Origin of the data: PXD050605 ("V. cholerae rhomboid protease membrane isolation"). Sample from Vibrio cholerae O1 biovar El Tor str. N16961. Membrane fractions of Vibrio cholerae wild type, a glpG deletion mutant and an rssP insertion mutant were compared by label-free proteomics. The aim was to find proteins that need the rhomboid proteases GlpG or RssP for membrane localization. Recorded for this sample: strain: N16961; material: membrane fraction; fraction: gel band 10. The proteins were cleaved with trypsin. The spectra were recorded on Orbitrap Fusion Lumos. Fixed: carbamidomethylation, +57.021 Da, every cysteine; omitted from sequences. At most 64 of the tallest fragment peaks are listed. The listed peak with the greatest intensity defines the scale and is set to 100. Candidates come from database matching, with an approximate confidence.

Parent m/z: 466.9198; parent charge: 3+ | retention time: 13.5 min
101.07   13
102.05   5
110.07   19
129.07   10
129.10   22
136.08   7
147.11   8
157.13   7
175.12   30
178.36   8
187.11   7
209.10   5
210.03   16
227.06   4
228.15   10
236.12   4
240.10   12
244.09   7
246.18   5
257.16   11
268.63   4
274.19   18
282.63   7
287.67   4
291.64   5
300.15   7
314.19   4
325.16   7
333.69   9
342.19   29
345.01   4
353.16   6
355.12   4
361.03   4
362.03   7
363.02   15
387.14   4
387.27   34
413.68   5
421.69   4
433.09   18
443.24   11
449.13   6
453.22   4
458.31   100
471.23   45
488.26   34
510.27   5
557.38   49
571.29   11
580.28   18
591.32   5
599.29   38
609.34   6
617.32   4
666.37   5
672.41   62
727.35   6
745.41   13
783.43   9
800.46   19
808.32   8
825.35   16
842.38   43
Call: RANEQQDVAIVR 99%
PTMs: none | Mass error: +0.0 ppm | Backbone bonds with an ion: 10 of 11 | Neutral mass: 1397.738 Da
Peak identities:
101.07: Imm-Q
102.05: Imm-E
175.12: y1
228.15: b2
236.12: b4 2+
244.09: int. NE
257.16: y2-NH3
274.19: y2
291.64: b5-NH3 2+
300.15: b5 2+
314.19: a3
325.16: b3-NH3
342.19: b3
387.27: y3
421.69: b7 2+
443.24: a4
453.22: b4-H2O
458.31: y4
471.23: b4
557.38: y5
599.29: b5
672.41: y6
727.35: b6
783.43: y7-NH3
800.46: y7
825.35: b7-NH3
842.38: b7